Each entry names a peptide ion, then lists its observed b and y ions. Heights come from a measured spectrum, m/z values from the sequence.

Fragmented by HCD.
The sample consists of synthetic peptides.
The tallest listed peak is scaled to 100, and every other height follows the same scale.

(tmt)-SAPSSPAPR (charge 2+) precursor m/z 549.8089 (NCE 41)
175.119	47% = y1
272.172	43% = y2
317.202	50% = b1
388.239	72% = b2
440.262	28% = y4
572.324	12% = b4
659.356	100% = b5
711.378	69% = y7
782.416	37% = y8
827.446	47% = b7

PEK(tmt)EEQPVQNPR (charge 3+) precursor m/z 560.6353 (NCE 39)
175.119	20% = y1
227.103	23% = b2
272.172	18% = y2
292.684	33% = b3^2
355.701	5% = y6^2
357.205	21% = b4^2
386.215	7% = y3
421.727	10% = b5^2
485.756	6% = b6^2
514.273	28% = y4
584.361	11% = b3
613.342	20% = y5
710.394	100% = y6
713.403	12% = b4
727.402	9% = y10^2
791.923	6% = y11^2
838.453	14% = y7
842.446	11% = b5
967.496	5% = y8
970.504	5% = b6
1096.538	4% = y9

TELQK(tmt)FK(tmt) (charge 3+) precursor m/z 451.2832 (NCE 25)
231.098	43% = b2
344.182	6% = b3
376.276	16% = y1
415.253	7% = b5^2
440.805	55% = y3^2
472.240	1% = b4
504.834	64% = y4^2
523.344	33% = y2
561.376	100% = y5^2
625.897	7% = y6^2

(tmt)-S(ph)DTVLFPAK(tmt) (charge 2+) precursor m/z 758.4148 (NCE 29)
376.276	38% = y1
397.169	15% = b1
447.313	21% = y2
512.195	31% = b2
544.366	100% = y3
613.243	4% = b3
691.434	48% = y4
712.312	7% = b4
804.518	31% = y5
825.396	24% = b5
903.586	10% = y6
972.464	27% = b6
1004.634	22% = y7
1119.661	9% = y8

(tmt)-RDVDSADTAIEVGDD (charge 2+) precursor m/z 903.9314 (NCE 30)
134.045	2% = y1
249.072	7% = y2
306.093	6% = y3
386.271	1% = b1
405.162	9% = y4
494.749	23% = b7^2
501.298	4% = b2
534.204	4% = y5
545.272	11% = b8^2
580.791	43% = b9^2
600.367	2% = b3
637.333	31% = b10^2
647.288	1% = y6
701.854	100% = b11^2
715.394	14% = b4
751.388	24% = b12^2
779.899	8% = b13^2
802.426	1% = b5
819.373	1% = y8
837.413	19% = b14^2
873.463	2% = b6
988.490	12% = b7
1089.537	2% = b8
1160.574	11% = b9
1273.659	8% = b10
1402.701	9% = b11